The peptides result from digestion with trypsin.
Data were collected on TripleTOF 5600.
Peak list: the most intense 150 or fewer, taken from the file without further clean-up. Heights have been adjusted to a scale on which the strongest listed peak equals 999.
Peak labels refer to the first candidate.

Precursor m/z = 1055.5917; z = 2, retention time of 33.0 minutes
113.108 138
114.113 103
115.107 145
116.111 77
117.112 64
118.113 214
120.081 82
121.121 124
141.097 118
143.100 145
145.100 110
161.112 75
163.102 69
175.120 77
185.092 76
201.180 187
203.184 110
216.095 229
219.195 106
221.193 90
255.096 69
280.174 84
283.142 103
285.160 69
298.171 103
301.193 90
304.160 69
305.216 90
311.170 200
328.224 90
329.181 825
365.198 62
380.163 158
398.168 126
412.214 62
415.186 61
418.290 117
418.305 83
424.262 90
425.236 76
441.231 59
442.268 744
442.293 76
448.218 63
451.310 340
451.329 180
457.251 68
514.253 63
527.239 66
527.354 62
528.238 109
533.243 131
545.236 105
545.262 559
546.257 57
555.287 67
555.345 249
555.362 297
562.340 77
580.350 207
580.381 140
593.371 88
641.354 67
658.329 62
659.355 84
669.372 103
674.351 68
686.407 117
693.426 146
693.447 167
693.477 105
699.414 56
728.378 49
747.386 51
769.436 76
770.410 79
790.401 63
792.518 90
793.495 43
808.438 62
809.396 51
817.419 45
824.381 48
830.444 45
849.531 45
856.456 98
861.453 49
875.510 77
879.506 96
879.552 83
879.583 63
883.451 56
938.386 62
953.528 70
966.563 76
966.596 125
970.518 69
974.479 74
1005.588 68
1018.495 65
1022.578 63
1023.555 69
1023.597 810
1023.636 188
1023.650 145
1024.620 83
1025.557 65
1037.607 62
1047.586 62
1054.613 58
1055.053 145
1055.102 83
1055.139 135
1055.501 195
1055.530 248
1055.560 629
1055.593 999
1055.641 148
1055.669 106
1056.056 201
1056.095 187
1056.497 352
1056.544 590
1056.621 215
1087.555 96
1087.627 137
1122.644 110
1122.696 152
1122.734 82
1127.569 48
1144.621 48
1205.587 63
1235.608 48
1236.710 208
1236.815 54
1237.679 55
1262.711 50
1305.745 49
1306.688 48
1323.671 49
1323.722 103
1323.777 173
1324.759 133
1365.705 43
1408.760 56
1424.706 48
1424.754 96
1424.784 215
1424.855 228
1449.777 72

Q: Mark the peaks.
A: 451.31 y1; 580.35 y2; 693.45 y3; 792.52 y4; 879.55 y5; 966.56 y6; 1023.60 y7; 1122.64 y8; 1236.71 y9; 1323.72 y10; 1424.78 y11; 216.10 b2; 329.18 b3; 442.27 b4; 555.35 b5; 1144.62 b11; 562.34 y2-H2O; 1005.59 y7-H2O; 1305.75 y10-H2O; 1306.69 y10-NH3; 311.17 b3-H2O; 424.26 b4-H2O; 425.24 b4-NH3; 669.37 b6-NH3; 769.44 b7-H2O; 770.41 b7-NH3; 856.46 b8-H2O; 970.52 b9-H2O; 1127.57 b11-NH3; 301.19 a3; 527.35 a5; 1055.59 prec^2; 328.22 int(TLL); 113.11 reporter ion; 114.11 reporter ion; 115.11 reporter ion; 116.11 reporter ion; 117.11 reporter ion; 118.11 reporter ion; 121.12 reporter ion

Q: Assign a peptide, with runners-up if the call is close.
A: NTLLIMTSNVGSSVIEK(itraq8)
Certainty: 99%